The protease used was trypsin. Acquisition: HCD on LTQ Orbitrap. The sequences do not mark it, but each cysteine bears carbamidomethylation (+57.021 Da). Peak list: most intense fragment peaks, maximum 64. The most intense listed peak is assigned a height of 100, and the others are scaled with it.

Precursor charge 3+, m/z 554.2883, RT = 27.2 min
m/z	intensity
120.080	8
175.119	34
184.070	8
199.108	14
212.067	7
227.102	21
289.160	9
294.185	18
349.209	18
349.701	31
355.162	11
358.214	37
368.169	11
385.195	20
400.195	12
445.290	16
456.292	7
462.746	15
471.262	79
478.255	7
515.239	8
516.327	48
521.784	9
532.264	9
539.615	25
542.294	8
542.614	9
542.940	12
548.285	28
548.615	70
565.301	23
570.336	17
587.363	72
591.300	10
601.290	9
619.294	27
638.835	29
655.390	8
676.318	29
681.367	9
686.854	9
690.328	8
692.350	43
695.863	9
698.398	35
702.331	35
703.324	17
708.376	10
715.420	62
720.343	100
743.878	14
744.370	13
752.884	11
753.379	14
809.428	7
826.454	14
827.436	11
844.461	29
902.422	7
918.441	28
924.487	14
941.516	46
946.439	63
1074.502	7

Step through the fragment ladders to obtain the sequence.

The 3+ precursor ion, m/z 554.2883, has neutral mass 1659.843 Da.

For the y series, read from the C-terminus and start from water plus a proton (19.018):
y1 175.119: +156.101 = R
y2 289.160: +114.041 = N
y3 445.290: +156.130 = K(+28.03)
y4 516.327: +71.037 = A
y5 587.363: +71.036 = A
y6 715.420: +128.057 = Q
y7 844.461: +129.041 = E
y8 941.516: +97.055 = P
MH+ minus the last y ion: 719.33 = a stretch that the mass alone does not identify

b series | from N-terminus | start H+ (1.007):
b(n) 385.195: +384.188 = a stretch that the mass alone does not identify
b(n) 532.264: +147.069 = F
b(n) 619.294: +87.030 = S
b(n) 720.343: +101.049 = T
b(n) 946.439: +226.096 = possibly E + P (order not shown)
b(n) 1074.502: +128.063 = Q

Partial sequence: {384.188}FSTPEQAAK(me2)NR.

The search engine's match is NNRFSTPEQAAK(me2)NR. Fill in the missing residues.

- NNR: calculated 384.187, observed 384.188
The whole peptide comes to 1659.844 Da, against 1659.843 measured.

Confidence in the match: strong, 90%
Interpreted peaks:
720.343  b6
471.262  y8^2+
587.363  y5
548.615  precursor-NH3^3+
946.439  b8
715.420  y6
516.327  y4
941.516  y8
692.350  a6
358.214  y6^2+
698.398  y6-NH3
702.331  b6-H2O
175.119  y1
349.701  y6-NH3^2+
844.461  y7
638.835  y11^2+
918.441  a8
548.285  precursor-H2O^3+
619.294  b5
565.301  y10^2+
227.102  internal PE
385.195  b3
294.185  y5^2+
703.324  b6-NH3
570.336  y5-NH3
445.290  y3
462.746  y8-NH3^2+
924.487  y8-NH3
743.878  b13^2+
826.454  y7-H2O
199.108  internal TP
400.195  b7-H2O^2+
368.169  b3-NH3
355.162  internal PEQ
827.436  y7-NH3
591.300  a5
708.376  y12-NH3^2+
532.264  b4
289.160  y2
601.290  b5-H2O
686.854  b12^2+
521.784  y9^2+
120.080  Imm-F
515.239  b4-NH3
212.067  b2-NH3
1074.502  b9